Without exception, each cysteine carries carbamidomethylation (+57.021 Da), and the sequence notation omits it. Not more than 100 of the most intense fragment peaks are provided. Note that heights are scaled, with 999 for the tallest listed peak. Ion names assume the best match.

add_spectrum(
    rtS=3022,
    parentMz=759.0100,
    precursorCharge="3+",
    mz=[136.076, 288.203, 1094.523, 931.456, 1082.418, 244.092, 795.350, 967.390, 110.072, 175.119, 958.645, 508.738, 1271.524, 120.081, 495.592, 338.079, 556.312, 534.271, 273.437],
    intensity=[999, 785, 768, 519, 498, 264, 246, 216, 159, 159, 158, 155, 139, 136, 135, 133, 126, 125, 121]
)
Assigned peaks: 136.08 [immonium Y]; 175.12 [y1]; 288.20 [y2]; 534.27 [y4]; 795.35 [y6]; 931.46 [b8]; 967.39 [y8]; 1082.42 [y9]; 1094.52 [b9]
What it could be:
1. CSVIRDSLYVDGDCTMDIR - 90%
Modifications: only the fixed ones | Formula: C92H151N27O34S3 | Calculated mass: 2274.0079 Da | Intensity explained: 74% | Precursor neutral mass: 2274.008 Da | Order not fixed by the main ion series: C1-L8, G12-D13, C14-T15, M16-D17

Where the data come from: The sample was obtained from Homo sapiens. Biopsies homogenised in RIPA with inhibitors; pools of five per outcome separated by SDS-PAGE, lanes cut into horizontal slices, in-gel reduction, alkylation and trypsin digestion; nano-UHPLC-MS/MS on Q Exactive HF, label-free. Recorded for this sample: run type: fraction series; material: kidney cortex biopsy, pooled; fraction: gel slice 23. Digestion: trypsin. The mass spectrometer used for acquisition was Q Exactive HF.